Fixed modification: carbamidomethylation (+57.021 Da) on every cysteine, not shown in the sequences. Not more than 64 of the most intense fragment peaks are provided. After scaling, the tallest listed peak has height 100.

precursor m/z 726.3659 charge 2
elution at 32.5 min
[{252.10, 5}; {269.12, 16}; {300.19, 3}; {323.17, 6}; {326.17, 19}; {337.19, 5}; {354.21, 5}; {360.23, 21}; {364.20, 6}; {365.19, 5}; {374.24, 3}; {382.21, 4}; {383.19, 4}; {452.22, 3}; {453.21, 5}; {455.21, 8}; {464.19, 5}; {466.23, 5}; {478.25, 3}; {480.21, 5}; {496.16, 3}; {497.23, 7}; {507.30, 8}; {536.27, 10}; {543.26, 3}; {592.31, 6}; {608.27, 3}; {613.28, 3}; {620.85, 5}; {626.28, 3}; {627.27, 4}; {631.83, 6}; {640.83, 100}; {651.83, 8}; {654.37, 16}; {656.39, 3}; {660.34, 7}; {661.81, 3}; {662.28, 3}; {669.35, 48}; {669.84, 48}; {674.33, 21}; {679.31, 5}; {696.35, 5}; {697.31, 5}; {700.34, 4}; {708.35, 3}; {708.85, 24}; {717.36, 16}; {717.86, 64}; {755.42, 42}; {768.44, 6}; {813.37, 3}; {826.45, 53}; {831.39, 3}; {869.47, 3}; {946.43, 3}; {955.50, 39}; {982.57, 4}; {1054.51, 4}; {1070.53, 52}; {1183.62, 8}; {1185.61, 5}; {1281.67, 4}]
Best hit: NGPLDEATFFGKR (confidence 0.99)
PTMs: none
Molecular formula: C65H98N18O20
Precursor error: -2.2 ppm
Bond coverage: 10 of 12
Neutral mass: 1450.717 Da
Residues the ladder does not order: G11-R13
Interpreted peaks: y11++ 640.83; prec-NH3++ 717.86; y7+ 826.45; y9+ 1070.53; y12++ iso1 669.84; y12++ 669.35; y6+ 755.42; y8+ 955.50; y3+ 360.23; int(PLD) 326.17; y5+ 654.37; prec-H2O++ 717.36; b3+ 269.12; y4+ 507.30; y10+ 1183.62; b5+ 497.23; y12-H2O++ 660.34; b4-H2O+ 364.20; y10++ 592.31; y11-H2O++ 631.83; b7-H2O+ 679.31; b5-NH3+ 480.21; a4+ 354.21; b4-NH3+ 365.19; int(TFFG) 453.21; b3-NH3+ 252.10; b7+ 697.31; int(GPLD) 383.19; b4+ 382.21; b6+ 626.28; b6-H2O+ 608.27; y8++ 478.25

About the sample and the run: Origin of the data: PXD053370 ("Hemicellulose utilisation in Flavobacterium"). Sampled organism(s): Flavobacterium sp. F52. Sample conditions: strain: DSM2064 (UW101); material: whole cells; medium: minimal A medium with xyloglucan. Proteins were digested with trypsin. Source instrument: Orbitrap Fusion.